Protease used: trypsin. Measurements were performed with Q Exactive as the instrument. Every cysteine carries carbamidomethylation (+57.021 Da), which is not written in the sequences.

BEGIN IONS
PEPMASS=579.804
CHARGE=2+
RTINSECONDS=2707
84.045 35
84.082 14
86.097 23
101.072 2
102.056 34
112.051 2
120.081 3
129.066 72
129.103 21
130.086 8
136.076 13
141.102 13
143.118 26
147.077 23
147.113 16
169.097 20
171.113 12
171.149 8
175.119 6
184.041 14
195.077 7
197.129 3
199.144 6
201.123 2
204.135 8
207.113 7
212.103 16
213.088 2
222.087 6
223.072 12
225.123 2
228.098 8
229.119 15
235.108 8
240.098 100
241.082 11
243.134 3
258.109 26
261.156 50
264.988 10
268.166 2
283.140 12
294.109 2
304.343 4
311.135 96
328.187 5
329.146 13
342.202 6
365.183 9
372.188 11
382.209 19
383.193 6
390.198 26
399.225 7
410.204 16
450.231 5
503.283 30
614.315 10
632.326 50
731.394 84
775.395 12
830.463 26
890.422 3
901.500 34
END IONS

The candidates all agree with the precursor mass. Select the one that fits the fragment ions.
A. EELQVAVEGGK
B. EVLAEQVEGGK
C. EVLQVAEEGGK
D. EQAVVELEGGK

The answer is D, EQAVVELEGGK. Counting the matched b and y ions gives 4 for A, 6 for B, 6 for C and 11 for D.

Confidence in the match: 99%
Fragment annotation:
ion	m/z
Imm-E-H2O	84.045
Imm-K-NH3	84.082
Imm-L/I	86.097
Imm-Q	101.072
a1	102.056
y1-H2O	129.103
y1-NH3	130.086
int(AV-CO)	143.118
y1	147.113
int(AV)	171.113
int(VV-CO)	171.149
int(VV)	199.144
int(VE-CO)	201.123
y2	204.135
int(EL-H2O)	225.123
int(VE)	229.119
b2-H2O	240.098
b2-NH3	241.082
int(EL)	243.134
b2	258.109
y3	261.156
b3-H2O	311.135
int(VVE)	328.187
b3	329.146
int(VEL)	342.202
y4-H2O	372.188
y4	390.198
int(AVVE)	399.225
b4-H2O	410.204
y5	503.283
y6-H2O	614.315
y6	632.326
y7	731.394
y8	830.463
y9	901.500